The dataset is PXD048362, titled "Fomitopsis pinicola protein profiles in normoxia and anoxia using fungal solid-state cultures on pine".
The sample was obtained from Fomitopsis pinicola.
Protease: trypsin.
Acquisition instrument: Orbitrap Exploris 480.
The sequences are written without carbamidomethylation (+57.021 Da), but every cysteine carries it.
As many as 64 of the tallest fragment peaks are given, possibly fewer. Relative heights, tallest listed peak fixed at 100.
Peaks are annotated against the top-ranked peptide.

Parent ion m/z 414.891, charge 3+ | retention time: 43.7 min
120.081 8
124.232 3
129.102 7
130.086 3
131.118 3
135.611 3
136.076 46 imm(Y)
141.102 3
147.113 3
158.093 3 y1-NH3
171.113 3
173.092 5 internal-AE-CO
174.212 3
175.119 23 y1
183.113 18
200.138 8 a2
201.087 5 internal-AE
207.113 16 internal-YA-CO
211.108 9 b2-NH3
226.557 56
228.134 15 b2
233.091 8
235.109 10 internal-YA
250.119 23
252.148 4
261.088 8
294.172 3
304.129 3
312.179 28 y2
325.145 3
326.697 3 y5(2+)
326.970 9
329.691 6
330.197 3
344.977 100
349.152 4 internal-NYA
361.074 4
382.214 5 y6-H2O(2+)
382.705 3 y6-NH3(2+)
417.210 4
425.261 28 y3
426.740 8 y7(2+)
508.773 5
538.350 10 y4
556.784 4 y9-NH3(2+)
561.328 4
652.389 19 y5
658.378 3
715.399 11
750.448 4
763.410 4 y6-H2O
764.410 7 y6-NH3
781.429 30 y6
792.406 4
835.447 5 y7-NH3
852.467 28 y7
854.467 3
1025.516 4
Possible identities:
1) LNYAENLLHR, probability 99%
Modifications: none; Share of listed intensity explained: 50%; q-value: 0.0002; Protein: Uncharacterized protein (FOMPIDRAFT_1156848, S8FTQ8)